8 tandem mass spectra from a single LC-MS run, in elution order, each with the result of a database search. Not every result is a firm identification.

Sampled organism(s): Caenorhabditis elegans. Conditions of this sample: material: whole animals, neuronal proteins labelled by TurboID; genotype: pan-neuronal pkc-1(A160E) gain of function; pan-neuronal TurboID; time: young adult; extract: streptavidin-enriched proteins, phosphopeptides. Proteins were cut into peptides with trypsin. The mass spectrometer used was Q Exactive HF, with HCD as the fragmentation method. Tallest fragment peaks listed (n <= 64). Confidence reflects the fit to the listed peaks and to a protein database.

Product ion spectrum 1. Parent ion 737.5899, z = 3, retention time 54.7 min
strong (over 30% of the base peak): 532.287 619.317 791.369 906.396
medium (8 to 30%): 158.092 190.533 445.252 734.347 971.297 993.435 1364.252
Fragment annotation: y(5) at 445.252; y(6) at 532.287; y(7) at 619.317; y(8) at 734.347; y(9) at 791.369; y(10) at 906.396; y(11) at 993.435; b(8) at 971.297; y(1)-NH3 at 158.092
Leading candidate: M(ox)S(ph)TSHSDESC(cam)SDGDSSGGGVR [doubtful]; alternatively M(ox)STSHS(ph)DESC(cam)SDGDSSGGGVR [doubtful]; alternatively M(ox)STS(ph)HSDESC(cam)SDGDSSGGGVR [doubtful]; alternatively M(ox)ST(ph)SHSDESC(cam)SDGDSSGGGVR [doubtful]

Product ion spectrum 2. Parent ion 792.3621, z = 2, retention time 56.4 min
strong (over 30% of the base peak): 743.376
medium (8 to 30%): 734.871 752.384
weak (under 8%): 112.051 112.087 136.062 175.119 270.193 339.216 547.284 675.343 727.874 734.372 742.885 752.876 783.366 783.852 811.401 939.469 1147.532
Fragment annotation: y(1) at 175.119; y(5) at 547.284; y(6) at 675.343; y(10) at 1147.532; b(2) at 270.193; b(3)-H3PO4 at 339.216; b(7)-H3PO4 at 811.401; b(8)-H3PO4 at 939.469; p-H3PO4(2+) at 743.376; p-H2O(2+) at 783.366; p-NH3(2+) at 783.852; immonium R-NH3 at 112.087
Leading candidate: RLS(ph)QSQEQPSTSR [fairly confident]
Organism: Caenorhabditis elegans

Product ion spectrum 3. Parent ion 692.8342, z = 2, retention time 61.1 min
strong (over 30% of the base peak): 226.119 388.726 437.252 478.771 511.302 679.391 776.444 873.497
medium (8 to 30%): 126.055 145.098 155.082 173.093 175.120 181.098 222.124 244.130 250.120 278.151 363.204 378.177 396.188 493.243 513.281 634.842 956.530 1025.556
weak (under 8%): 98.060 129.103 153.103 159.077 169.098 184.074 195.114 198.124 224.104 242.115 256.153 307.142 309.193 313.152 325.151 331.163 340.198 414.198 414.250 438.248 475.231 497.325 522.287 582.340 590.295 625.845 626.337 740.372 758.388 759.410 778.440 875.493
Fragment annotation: y(1) at 175.120; y(4) at 414.250; y(5) at 511.302; y(6) at 582.340; y(7) at 679.391; y(7)(2+) at 340.198; y(8) at 776.444; y(8)(2+) at 388.726; y(9) at 873.497; y(9)(2+) at 437.252; b(2) at 173.093; b(3) at 244.130; b(4) at 331.163; y(10)-H3PO4 at 956.530; y(10)-H3PO4(2+) at 478.771; y(11)-H3PO4(2+) at 522.287; b(2)-H2O at 155.082; b(3)-H2O at 226.119; b(4)-H2O at 313.152; b(5)-H3PO4 at 414.198; a(2) at 145.098; AS internal at 159.077; PA internal at 169.098; PP internal at 195.114; PPPA internal at 363.204
Leading candidate: ATAST(ph)PPPAPPAAR [confident]
Organism: Caenorhabditis elegans

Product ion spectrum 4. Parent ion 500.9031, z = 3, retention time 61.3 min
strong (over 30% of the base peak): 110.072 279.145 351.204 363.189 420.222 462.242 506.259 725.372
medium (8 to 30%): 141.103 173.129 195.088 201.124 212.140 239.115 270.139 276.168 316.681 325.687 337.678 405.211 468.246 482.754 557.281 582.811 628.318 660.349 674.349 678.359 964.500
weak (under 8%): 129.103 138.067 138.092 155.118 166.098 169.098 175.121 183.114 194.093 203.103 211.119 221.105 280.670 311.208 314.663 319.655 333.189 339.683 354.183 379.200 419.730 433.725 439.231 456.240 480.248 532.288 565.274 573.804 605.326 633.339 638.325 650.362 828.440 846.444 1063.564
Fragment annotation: y(1) at 175.121; y(3) at 333.189; y(4) at 420.222; y(5) at 557.281; y(5)(2+) at 279.145; y(6) at 628.318; y(6)(2+) at 314.663; y(7) at 725.372; y(7)(2+) at 363.189; y(8)(2+) at 419.730; b(2) at 239.115; b(4) at 439.231; y(5)-H2O(2+) at 270.139; y(7)-H2O(2+) at 354.183; y(10)-H3PO4 at 964.500; y(10)-H3PO4(2+) at 482.754; y(11)-H3PO4 at 1063.564; y(11)-H3PO4(2+) at 532.288; y(12)-H3PO4(2+) at 582.811; y(13)-H3PO4(2+) at 633.339; b(2)-H2O at 221.105; b(6)-H3PO4 at 565.274; b(7)-H3PO4 at 678.359; b(7)-H3PO4(2+) at 339.683; b(9)-H3PO4 at 846.444; a(2) at 211.119; p-H3PO4(3+) at 468.246; PA-CO internal at 141.103; PA internal at 169.098; TV-CO internal at 173.129; TV-H2O internal at 183.114; TV internal at 201.124; TT internal at 203.103; immonium H at 110.072
Leading candidate: HTTVGS(ph)IPAHSTGR [confident]
Organism: Caenorhabditis elegans

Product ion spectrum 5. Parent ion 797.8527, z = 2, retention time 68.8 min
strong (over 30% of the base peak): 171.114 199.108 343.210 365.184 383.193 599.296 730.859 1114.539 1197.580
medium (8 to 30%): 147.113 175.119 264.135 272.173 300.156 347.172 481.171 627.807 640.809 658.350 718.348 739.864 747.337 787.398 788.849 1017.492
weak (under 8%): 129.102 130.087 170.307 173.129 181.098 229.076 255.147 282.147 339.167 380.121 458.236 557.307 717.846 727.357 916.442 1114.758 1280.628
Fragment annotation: y(1) at 175.119; y(2) at 272.173; y(3) at 343.210; y(4) at 458.236; y(5) at 557.307; y(6) at 658.350; y(7) at 787.398; y(8) at 916.442; y(9) at 1017.492; y(10) at 1114.539; y(13)(2+) at 747.337; b(2) at 199.108; b(3) at 300.156; b(4) at 481.171; y(2)-NH3 at 255.147; y(11)-H3PO4 at 1197.580; y(11)-H3PO4(2+) at 599.296; b(2)-H2O at 181.098; b(3)-H2O at 282.147; b(4)-H3PO4 at 383.193; a(2) at 171.114; p-H2O(2+) at 788.849; PTT(ph) internal at 380.121
Leading candidate: TPTT(ph)PTEETVDAPR [confident]

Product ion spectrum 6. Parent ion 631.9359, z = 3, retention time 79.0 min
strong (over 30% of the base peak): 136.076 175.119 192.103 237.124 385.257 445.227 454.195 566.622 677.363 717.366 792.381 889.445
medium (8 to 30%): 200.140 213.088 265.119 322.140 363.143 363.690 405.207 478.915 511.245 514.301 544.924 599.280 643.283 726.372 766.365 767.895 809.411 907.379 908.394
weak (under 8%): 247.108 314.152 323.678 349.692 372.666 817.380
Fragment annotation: y(1) at 175.119; y(3) at 385.257; y(4) at 514.301; y(5) at 677.363; y(7) at 889.445; y(7)(2+) at 445.227; b(2) at 265.119; b(5)(2+) at 363.143; y(12)-H3PO4(2+) at 766.365; b(2)-H2O at 247.108; b(5)-H3PO4(2+) at 314.152; b(6)-H3PO4 at 726.372; b(6)-H3PO4(2+) at 363.690; b(7)-H3PO4 at 907.379; b(7)-H3PO4(2+) at 454.195; a(2) at 237.124; p-H3PO4(3+) at 599.280; PD internal at 213.088; immonium Y at 136.076
Leading candidate: YTHRS(ph)VT(ph)PDYEPLR [leaning]; alternatively YT(ph)HRSVT(ph)PDYEPLR [doubtful]
Organism: Caenorhabditis elegans

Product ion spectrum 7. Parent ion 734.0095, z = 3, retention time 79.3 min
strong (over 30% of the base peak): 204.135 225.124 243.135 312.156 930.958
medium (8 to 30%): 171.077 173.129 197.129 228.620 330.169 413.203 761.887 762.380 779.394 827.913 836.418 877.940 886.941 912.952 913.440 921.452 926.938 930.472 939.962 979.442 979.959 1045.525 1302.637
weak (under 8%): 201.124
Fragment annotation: y(2) at 204.135; y(9) at 1045.525; y(17)(2+) at 979.442; b(2) at 243.135; b(3) at 330.169; y(14)-H3PO4(2+) at 779.394; y(15)-H3PO4(2+) at 836.418; y(16)-H3PO4(2+) at 886.941; y(16)-H2O(2+) at 926.938; y(17)-H3PO4(2+) at 930.472; b(2)-H2O at 225.124; b(3)-H2O at 312.156; b(4)-H2O at 413.203; LS-CO internal at 173.129; LS internal at 201.124
Leading candidate: (ac)-SLSTNSS(ph)VKEDEAQRIEGK [tentative]; alternatively (ac)-SLSTNS(ph)SVKEDEAQRIEGK [tentative]
Organism: Caenorhabditis elegans

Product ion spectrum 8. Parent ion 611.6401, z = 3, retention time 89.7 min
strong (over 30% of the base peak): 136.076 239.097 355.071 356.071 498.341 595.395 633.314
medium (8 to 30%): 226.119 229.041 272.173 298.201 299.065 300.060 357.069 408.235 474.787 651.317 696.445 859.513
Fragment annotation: y(4) at 498.341; y(5) at 595.395; y(5)(2+) at 298.201; y(6) at 696.445; y(7) at 859.513; y(10)(2+) at 633.314; b(6)-H3PO4 at 651.317; PQ internal at 226.119; immonium Y at 136.076
Leading candidate: ENPRAT(ph)PQYTPPLIR [fairly confident]
Organism: Caenorhabditis elegans